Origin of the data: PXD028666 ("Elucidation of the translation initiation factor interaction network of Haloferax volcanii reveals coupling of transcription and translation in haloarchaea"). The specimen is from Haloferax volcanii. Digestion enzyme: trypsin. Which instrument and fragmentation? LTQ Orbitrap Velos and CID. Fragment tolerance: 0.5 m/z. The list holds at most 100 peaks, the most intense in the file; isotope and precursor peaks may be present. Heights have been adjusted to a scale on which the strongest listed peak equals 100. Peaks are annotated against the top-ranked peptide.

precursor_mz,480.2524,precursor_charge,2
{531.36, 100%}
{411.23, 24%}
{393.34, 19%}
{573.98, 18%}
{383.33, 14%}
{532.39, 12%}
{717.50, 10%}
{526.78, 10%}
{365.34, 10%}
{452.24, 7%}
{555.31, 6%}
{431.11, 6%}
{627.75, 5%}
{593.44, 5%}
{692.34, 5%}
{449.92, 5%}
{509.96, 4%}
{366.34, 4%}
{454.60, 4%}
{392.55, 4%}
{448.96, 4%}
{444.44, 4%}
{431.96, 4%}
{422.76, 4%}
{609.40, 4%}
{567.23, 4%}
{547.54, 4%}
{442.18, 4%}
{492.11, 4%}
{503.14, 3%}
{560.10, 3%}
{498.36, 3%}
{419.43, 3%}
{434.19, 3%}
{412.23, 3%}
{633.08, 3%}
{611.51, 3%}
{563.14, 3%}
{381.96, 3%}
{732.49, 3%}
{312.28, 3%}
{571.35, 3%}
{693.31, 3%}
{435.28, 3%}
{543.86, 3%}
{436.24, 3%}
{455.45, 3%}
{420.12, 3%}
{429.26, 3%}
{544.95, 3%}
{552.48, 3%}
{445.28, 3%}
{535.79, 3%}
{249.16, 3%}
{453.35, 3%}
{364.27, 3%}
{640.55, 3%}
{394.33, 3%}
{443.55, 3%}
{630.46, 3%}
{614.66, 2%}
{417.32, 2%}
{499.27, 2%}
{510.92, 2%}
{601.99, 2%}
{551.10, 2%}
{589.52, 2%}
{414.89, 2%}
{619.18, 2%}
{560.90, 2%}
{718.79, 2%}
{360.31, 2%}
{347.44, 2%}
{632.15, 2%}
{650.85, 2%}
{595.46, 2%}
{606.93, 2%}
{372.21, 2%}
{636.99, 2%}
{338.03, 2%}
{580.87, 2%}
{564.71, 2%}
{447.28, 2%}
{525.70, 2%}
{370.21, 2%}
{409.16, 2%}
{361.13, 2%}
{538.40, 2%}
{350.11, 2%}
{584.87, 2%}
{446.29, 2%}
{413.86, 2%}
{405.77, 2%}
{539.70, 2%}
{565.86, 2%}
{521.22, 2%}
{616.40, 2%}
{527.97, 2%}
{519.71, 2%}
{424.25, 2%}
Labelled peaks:
* 531.36 = y4
* 630.46 = y5
* 717.50 = y6
* 429.26 = b4
* 312.28 = b3-H2O
* 411.23 = b4-H2O
* 412.23 = b4-H2O 13C
* 532.39 = y4 13C
Putative peptide: ELSVPQMR 85%; else another sequence or form 15%
PTMs: none | Molecular formula: C40H70N12O13S | Mass error: -0.4 ppm | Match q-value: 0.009 | Observed mass: 958.490 Da